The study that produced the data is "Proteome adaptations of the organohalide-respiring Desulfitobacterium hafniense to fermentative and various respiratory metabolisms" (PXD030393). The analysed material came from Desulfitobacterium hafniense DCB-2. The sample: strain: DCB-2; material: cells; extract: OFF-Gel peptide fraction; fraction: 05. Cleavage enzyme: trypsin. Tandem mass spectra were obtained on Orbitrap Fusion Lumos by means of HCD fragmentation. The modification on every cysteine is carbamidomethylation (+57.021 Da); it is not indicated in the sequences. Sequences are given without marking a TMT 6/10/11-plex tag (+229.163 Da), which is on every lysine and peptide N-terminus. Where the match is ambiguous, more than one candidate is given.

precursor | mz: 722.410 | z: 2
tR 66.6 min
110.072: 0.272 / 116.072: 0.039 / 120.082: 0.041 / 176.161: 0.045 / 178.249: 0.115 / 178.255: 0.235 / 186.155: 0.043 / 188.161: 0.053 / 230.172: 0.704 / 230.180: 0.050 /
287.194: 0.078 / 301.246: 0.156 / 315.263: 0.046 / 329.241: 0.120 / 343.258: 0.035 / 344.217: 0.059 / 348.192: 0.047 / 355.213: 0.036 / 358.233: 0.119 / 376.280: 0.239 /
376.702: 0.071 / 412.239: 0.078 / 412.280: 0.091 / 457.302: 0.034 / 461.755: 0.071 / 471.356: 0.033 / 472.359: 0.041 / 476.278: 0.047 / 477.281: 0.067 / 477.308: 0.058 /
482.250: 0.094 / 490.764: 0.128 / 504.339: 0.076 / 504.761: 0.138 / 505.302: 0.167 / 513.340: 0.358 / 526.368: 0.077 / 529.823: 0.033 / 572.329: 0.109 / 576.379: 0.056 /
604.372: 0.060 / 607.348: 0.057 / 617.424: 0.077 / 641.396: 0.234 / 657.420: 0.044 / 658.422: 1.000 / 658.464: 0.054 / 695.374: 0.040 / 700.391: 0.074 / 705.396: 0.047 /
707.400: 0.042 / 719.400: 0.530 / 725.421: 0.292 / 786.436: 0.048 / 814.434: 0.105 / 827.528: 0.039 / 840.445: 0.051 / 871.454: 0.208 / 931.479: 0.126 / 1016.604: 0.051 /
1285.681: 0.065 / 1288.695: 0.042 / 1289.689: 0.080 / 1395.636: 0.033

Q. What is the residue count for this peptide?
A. Peptide length = 9 residues.

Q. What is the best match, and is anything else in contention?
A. GAFVDPDHK, probability 99%

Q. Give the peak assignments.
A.
m/z 110.072: imm H
m/z 120.082: imm F
m/z 230.172: tag ion
m/z 287.194: b1
m/z 358.233: b2
m/z 376.280: y1
m/z 477.308: a3
m/z 505.302: b3
m/z 513.340: y2
m/z 576.379: a4
m/z 604.372: b4
m/z 719.400: b5
m/z 725.421: y4
m/z 840.445: y5
m/z 931.479: b7
Another precursor seems to contribute: INDQNGHAAGDQVLQK, 3+, precursor 722.73. Ions: b2 457.302, y2 504.339, b3 572.329, y3 617.424, b4 700.391, b5 814.434, b6 871.454, y7 1016.604